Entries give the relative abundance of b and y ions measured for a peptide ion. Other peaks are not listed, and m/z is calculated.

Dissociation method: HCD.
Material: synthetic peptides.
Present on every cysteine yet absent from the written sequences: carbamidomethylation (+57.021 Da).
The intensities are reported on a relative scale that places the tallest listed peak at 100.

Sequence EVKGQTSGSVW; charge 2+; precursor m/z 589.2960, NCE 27
205.097 / 100 y1
973.495 / 47 b10
874.427 / 26 b9
304.166 / 21 y2
949.474 / 11 y9
643.341 / 5 b6
229.118 / 4 b2
542.293 / 4 b5
636.299 / 4 y6
730.373 / 4 b7
787.394 / 4 b8
437.717 / 2 b9^2+
448.219 / 2 y4
487.251 / 2 b10^2+
821.379 / 2 y8

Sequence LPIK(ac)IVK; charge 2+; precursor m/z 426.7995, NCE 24
370.257 / 100 y6^2+
739.508 / 17 y6
642.455 / 9 y5
211.144 / 5 b2
147.113 / 4 y1
529.371 / 4 y4
321.731 / 2 y5^2+
494.334 / 2 b4
246.181 / 1 y2
359.265 / 1 y3
607.418 / 1 b5
706.486 / 1 b6

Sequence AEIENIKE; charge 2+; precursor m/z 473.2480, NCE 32
201.087 / 100 b2
276.155 / 82 y2
745.409 / 79 y6
632.325 / 63 y5
503.282 / 34 y4
389.239 / 18 y3
148.060 / 13 y1
874.452 / 9 y7
314.171 / 7 b3
373.208 / 6 y6^2+
557.257 / 3 b5
443.214 / 1 b4
670.341 / 1 b6

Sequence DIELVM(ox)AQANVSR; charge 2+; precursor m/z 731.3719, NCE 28
892.431 / 100 y8
358.161 / 79 b3
991.499 / 61 y9
745.395 / 54 y7
471.245 / 50 b4
229.118 / 36 b2
674.358 / 35 y6
546.299 / 27 y5
1104.583 / 22 y10
262.151 / 21 y2
475.262 / 17 y4
570.313 / 14 b5
1233.626 / 12 y11
446.719 / 11 y8^2+
496.253 / 11 y9^2+
552.795 / 10 y10^2+
717.349 / 8 b6
617.316 / 7 y11^2+
361.219 / 6 y3
175.119 / 5 y1
788.386 / 5 b7
1200.593 / 4 b11
987.482 / 3 b9
916.444 / 2 b8

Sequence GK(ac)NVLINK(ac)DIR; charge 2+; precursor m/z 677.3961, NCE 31
913.547 / 100 y7
800.462 / 70 y6
1126.658 / 55 y9
687.378 / 52 y5
228.134 / 47 b2
342.177 / 42 b3
1012.615 / 27 y8
441.246 / 25 b4
288.203 / 13 y2
175.119 / 9 y1
573.336 / 8 y4
403.230 / 7 y3
554.330 / 7 b5
667.414 / 1 b6

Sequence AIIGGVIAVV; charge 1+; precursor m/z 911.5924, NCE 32
511.324 / 100 b6
412.255 / 28 b5
695.445 / 26 b8
624.408 / 23 b7
185.128 / 14 b2
355.234 / 13 b4
298.213 / 10 b3
217.155 / 6 y2
794.513 / 4 b9
401.276 / 2 y4
288.192 / 1 y3